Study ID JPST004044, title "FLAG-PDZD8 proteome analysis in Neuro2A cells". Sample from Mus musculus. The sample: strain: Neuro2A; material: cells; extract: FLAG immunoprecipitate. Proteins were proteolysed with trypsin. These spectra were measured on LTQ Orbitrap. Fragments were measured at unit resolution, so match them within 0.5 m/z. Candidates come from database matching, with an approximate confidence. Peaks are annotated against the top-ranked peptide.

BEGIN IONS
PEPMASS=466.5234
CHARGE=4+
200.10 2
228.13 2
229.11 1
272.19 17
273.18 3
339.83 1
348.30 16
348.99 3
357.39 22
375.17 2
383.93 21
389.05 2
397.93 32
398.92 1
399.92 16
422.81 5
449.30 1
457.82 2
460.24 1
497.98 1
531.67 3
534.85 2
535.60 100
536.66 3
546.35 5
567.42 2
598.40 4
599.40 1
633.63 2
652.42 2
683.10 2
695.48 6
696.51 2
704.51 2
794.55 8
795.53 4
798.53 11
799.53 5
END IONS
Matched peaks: y10++ 535.60 | b7++ 397.93 | y10+++ or y7-H2O++ 357.39 | y2 272.19 | b6++ 348.30 | b7 794.55 | b6 695.48 | y12+++ 422.81 | y15+++ 546.35 | b5 598.40 | b7 isotope 795.53 | y12++ 633.63 | b6 isotope 696.51 | b5 isotope 599.40
What it could be:
1. NIKLEPVPLKGSSLDPR | 90%
Modified residues: none
Calculated monoisotopic mass: 1862.0625 Da
Mass error: +1.0 ppm
Explained intensity: 71%
Source protein: Protein flightless-1 homolog (Flii, Q9JJ28)
Position in protein: 629-645
Taxon: Mus musculus
Measured neutral mass: 1862.064 Da
Residues the ladder does not order: N1-I2, K3-E5, P8-D15, P16-R17